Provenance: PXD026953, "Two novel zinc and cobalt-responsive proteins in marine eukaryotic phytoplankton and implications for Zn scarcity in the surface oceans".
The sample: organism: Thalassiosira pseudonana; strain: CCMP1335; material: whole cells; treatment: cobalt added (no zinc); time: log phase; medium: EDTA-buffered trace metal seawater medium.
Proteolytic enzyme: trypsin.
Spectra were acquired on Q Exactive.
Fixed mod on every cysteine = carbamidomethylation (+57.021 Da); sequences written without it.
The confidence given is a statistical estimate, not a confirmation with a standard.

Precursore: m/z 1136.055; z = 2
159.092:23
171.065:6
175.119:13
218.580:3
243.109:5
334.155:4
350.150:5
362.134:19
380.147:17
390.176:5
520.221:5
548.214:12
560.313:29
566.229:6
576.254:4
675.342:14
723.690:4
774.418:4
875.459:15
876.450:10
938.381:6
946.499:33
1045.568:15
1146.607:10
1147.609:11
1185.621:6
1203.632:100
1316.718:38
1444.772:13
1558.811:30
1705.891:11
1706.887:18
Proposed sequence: ESYWFNQIGTVATVDQSGIR
Match confidence: 0.99
PTMs: none
Calculated mass: 2270.0968 Da
Cleavages seen: 14 of 19
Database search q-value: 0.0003
Protein: Subunit IV of photosystem I (psaE, A0A8F0WFC9)
Position in protein: 14-33
Fragment assignments: imm(W) (159.092), y1+ (175.119), internal-NQ (243.109), internal-WF (334.155), internal-YW (350.150), b3-H2O+ (362.134), b3+ (380.147), internal-FNQ (390.176), b4-H2O+ (548.214), y5+ (560.313), b4+ (566.229), internal-WFNQ (576.254), y6+ (675.342), y7+ (774.418), y8+ (875.459), b7-NH3+ (938.381), y9+ (946.499), y10+ (1045.568), y11+ (1146.607), y11+ 13C (1147.609), y12-H2O+ (1185.621), y12+ (1203.632), y13+ (1316.718), y14+ (1444.772), y15+ (1558.811), y16+ (1705.891), y16+ 13C (1706.887)